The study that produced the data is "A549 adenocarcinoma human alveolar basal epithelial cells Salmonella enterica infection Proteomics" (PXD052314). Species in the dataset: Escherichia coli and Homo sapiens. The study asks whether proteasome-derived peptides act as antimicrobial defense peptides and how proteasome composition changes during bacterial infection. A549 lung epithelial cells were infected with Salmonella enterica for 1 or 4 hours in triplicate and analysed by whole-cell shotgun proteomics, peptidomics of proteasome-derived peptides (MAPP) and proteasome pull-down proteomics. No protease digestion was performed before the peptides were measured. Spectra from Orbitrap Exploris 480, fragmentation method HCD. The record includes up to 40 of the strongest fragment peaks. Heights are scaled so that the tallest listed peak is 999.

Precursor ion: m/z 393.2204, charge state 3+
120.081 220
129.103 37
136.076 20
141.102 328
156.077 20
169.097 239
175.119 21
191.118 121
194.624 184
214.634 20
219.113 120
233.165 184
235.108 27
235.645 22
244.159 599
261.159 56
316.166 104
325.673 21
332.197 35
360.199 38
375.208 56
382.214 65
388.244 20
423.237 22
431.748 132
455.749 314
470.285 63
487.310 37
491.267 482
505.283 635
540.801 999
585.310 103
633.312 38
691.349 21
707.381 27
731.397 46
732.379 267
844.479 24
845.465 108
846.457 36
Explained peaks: 487.310: y4, 244.159: y4(2+), 375.208: y6(2+), 431.748: y7(2+), 505.283: y8(2+), 540.801: y9(2+), 169.097: b2, 316.166: b3, 691.349: b6, 470.285: y4-17, 235.645: y4-17(2+), 585.310: y5-17, 731.397: y6-18, 732.379: y6-17, 844.479: y7-18, 845.465: y7-17, 423.237: y7-17(2+), 141.102: a2, 191.118: internal AF-28, 219.113: internal AF, 233.165: internal FI-28, 261.159: internal FI, 332.197: internal AFI, 120.081: imm. F
Match: PAFIFDGRRV, 99%
Mods: none
Molecular formula: C55H84N16O13
Monoisotopic mass: 1176.6404 Da
Mass error: -0.9 ppm
Explained intensity: 77%
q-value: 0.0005
Protein match: UDP-glucose 6-dehydrogenase (UGDH, O60701)
Position in protein: 435-444
Protein's organism: Homo sapiens
Order not fixed by the main ion series: F5-D6, G7-V10